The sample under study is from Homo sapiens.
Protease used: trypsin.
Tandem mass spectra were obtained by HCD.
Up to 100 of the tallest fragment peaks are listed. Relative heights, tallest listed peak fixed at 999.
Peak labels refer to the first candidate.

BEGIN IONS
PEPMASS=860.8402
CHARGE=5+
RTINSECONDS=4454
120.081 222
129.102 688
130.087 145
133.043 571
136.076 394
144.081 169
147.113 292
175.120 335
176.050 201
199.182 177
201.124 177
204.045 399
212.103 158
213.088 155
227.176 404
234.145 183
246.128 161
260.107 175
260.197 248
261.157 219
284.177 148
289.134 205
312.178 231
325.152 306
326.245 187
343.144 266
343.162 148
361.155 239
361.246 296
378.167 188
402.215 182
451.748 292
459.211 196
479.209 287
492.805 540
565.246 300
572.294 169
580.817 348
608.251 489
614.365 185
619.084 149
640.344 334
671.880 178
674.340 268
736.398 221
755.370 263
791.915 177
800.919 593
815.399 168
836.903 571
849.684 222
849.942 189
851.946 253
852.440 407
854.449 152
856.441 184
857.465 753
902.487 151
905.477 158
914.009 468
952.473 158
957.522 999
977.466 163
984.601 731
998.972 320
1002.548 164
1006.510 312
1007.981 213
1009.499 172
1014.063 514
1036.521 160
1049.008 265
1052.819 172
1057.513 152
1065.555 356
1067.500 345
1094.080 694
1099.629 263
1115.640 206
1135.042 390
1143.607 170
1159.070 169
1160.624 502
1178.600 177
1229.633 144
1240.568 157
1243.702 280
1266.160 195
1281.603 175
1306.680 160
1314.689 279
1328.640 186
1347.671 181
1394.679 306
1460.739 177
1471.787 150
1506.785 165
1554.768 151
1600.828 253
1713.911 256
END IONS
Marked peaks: [(120.081, "imm(F)"), (129.102, "y1-H2O"), (130.087, "y1-NH3"), (133.043, "imm(C(cam))"), (136.076, "imm(Y)"), (147.113, "y1"), (176.050, "a1"), (199.182, "IL-CO internal"), (201.124, "TV internal"), (204.045, "b1"), (212.103, "PN internal"), (227.176, "IL internal"), (260.107, "VC[Carbamidomethyl] internal"), (260.197, "y2"), (343.144, "TVC[Carbamidomethyl]-H2O internal"), (343.162, "PSGT internal"), (361.155, "TVC[Carbamidomethyl] internal"), (361.246, "y3"), (479.209, "b3"), (492.805, "y8(2+)"), (608.251, "b4"), (614.365, "y10(2+)"), (671.880, "y11(2+)"), (736.398, "y12(2+)"), (755.370, "b12(2+)"), (791.915, "y13-H2O(2+)"), (800.919, "y13(2+)"), (836.903, "b13(2+)"), (857.465, "y14(2+)"), (914.009, "y15(2+)"), (957.522, "y16(2+)"), (984.601, "y8"), (998.972, "b17-H2O(2+)"), (1007.981, "b17(2+)"), (1014.063, "y17(2+)"), (1049.008, "b18-NH3(2+)"), (1057.513, "b18(2+)"), (1094.080, "y18(2+)"), (1099.629, "y9"), (1143.607, "y19(2+)"), (1266.160, "y22(2+)"), (1314.689, "y23(2+)"), (1347.671, "b34(3+)"), (1471.787, "y12"), (1600.828, "y13"), (1713.911, "y14")]
Proposed sequence: [Carbamyl]-C[Carbamidomethyl]KFEPPLFHPNVYPSGTVC[Carbamidomethyl]LSILEEDKDWRPAITIK
P(correct): 99%
Alternative assignments: -
PTMs: carbamylation on the N-terminus, carbamidomethylation on C1 and carbamidomethylation on C19
Chemical formula: C196H299N49O56S2
Intensity explained: 57%
Cleavages seen: 21 of 35
From protein: SUMO-conjugating enzyme UBC9 (UBE2I, P63279)
Organism: Homo sapiens
Stretches of unproven order: K2-F3, P5-V12, S15-T17, W29-I33